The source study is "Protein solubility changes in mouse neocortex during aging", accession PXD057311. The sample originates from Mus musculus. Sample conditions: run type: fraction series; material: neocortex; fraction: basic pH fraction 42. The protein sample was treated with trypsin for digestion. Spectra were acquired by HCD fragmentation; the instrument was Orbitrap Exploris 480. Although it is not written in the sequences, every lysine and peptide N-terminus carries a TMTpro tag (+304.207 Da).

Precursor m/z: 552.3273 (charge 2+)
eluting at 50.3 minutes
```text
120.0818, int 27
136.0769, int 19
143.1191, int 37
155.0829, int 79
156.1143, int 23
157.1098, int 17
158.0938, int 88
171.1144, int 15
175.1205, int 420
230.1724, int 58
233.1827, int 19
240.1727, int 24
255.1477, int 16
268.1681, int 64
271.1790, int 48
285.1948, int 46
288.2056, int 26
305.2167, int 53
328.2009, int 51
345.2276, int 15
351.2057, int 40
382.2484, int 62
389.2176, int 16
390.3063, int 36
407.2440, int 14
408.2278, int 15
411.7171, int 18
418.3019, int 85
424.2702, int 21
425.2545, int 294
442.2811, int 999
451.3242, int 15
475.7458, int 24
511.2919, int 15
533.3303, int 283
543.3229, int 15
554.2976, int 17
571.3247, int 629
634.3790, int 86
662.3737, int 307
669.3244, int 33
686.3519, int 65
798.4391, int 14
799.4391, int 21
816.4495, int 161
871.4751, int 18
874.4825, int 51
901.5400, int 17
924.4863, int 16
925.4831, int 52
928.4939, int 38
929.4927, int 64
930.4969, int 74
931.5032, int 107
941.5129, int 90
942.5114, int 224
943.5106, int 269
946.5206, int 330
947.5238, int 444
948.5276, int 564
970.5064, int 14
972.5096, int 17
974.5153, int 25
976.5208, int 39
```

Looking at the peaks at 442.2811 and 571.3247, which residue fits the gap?
A gap of 129.0436 fits glutamate (E), residue mass 129.0426.

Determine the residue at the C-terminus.
R, arginine.

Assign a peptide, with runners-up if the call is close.
IDEPGLR (confidence 0.99)

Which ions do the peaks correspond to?
143.12 [int GL-CO] | 155.08 [int PG] | 157.11 [y1-H2O+] | 158.09 [y1-NH3+] | 171.11 [int GL] | 175.12 [y1+] | 268.17 [int PGL] | 271.18 [y2-NH3+] | 288.21 [y2+] | 305.22 [cleaved tag] | 328.20 [y3-NH3+] | 345.23 [y3+] | 390.31 [a1+] | 418.30 [b1+] | 424.27 [y4-H2O+] | 425.25 [y4-NH3+] | 442.28 [y4+] | 533.33 [b2+] | 543.32 [prec-H2O++] | 554.30 [y5-NH3+] | 571.32 [y5+] | 634.38 [a3+] | 662.37 [b3+] | 669.32 [y6-NH3+] | 686.35 [y6+] | 798.44 [b5-H2O+] | 816.45 [b5+]

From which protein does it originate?
Xaa-Pro dipeptidase (Pepd, Q11136), residues 389 to 395.

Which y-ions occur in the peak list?
y1, y2, y3, y4, y5 and y6.

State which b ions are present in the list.
b1, b2, b3 and b5.

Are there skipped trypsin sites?
The peptide contains none.